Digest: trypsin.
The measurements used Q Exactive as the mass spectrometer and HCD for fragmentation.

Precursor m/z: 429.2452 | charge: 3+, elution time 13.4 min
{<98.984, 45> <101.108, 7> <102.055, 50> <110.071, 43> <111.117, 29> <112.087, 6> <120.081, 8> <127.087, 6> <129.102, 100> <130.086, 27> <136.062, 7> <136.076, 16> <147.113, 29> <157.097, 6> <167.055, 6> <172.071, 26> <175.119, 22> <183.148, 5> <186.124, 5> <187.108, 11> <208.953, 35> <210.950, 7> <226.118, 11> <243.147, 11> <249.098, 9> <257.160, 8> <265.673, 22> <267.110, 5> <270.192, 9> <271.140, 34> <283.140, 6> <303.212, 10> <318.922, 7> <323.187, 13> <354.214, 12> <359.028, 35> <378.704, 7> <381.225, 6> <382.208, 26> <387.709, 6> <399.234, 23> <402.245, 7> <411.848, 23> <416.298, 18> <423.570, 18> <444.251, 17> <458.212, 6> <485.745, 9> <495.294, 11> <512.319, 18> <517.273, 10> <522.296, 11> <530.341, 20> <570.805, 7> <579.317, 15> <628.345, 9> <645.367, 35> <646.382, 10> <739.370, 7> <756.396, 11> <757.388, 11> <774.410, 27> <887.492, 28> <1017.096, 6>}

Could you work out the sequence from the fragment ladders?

Precursor (3+) at m/z 429.2452: neutral mass 1284.714 Da.

For the y series, read from the C-terminus and start from water plus a proton (19.018):
y1 147.113: +128.095 = K
y2 303.212: +156.099 = R
y3 416.298: +113.086 = L/I
y4 530.341: +114.043 = N
y5 645.367: +115.026 = D
y6 774.410: +129.043 = E
y7 887.492: +113.082 = L/I
Final y -> MH+: 398.23 = a gap, not read here

b fragments, read from the N-terminus, starting with one proton (1.007):
b2 243.147: +242.140 = a gap (could be E + L/I, or K + N, in either order)
b(n) 399.234: +156.087 = a gap (could be R, or G + V, in either order)
b(n) 512.319: +113.085 = L/I

Together the steps give (242.140 Da)(156.087 Da)LEDNLRK, with each open stretch written as its mass. L = Leu or Ile.

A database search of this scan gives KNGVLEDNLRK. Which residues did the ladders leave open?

Gap 242.140 -> KN (242.138)
Gap 156.087 -> GV (156.090)
The whole peptide comes to 1284.715 Da, against 1284.714 measured.

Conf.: 99%
Identified fragments: y(1)-18 (129.102), Imm-E (102.055), y(5) (645.367), internal NGV (271.140), y(1) (147.113), y(7) (887.492), y(1)-17 (130.086), y(6) (774.410), b(4)-17 (382.208), internal NG (172.071), b(4) (399.234), y(4)(2+) (265.673), y(4) (530.341), y(3) (416.298), b(5) (512.319), precursor-17(3+) (423.570), y(7)(2+) (444.251), y(10)(2+) (579.317), y(5)(2+) (323.187), b(2)-17 (226.118), y(6)-17 (757.388), b(5)-17 (495.294), b(2) (243.147), y(9)(2+) (522.296), y(2) (303.212), y(5)-17 (628.345), internal LR (270.192), y(4)-17(2+) (257.160), y(10)-17(2+) (570.805), a(1) (101.108), b(4)-18 (381.225), Imm-R-17 (112.087), y(6)(2+) (387.709), internal GV (157.097), b(3)-17 (283.140)